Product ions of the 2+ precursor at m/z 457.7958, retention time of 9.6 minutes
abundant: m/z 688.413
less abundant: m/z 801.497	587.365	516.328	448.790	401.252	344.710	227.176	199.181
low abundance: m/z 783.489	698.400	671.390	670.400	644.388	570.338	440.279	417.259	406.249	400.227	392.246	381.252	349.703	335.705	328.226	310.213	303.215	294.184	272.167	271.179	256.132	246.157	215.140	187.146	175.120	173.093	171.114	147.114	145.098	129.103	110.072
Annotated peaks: y1 = 175.120, y2 = 303.215, y3 = 417.259, y4 = 516.328, y5 = 587.365, y5++ = 294.184, y6 = 688.413, y6++ = 344.710, y7 = 801.497, y7++ = 401.252, b2 = 227.176, b3 = 328.226, y5-NH3 = 570.338, y6-H2O = 670.400, y6-NH3 = 671.390, y6-H2O++ = 335.705, y7-H2O = 783.489, y7-H2O++ = 392.246, b3-H2O = 310.213, b4-H2O = 381.252, a2 = 199.181, precursor-H2O++ = 448.790, int(TA-CO) = 145.098, int(AV) = 171.114, int(TA) = 173.093, int(LT-CO) = 187.146, int(LT) = 215.140
Best hit: LLTAVNKR
Probability: 0.99
Modifications: none
Molecular formula: C40H75N13O11
Precursor error: +6.7 ppm
Explained intensity: 92%
Backbone bonds with an ion: 7 of 7
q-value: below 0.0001
Neutral mass: 913.577 Da
Order not shown by the fragments: none

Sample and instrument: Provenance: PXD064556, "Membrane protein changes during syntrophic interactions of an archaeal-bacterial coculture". Species in the dataset: Nitratidesulfovibrio vulgaris str. Hildenborough and Methanococcus maripaludis S2. Proteins were proteolysed with trypsin. Acquired on Orbitrap Exploris 480 with HCD.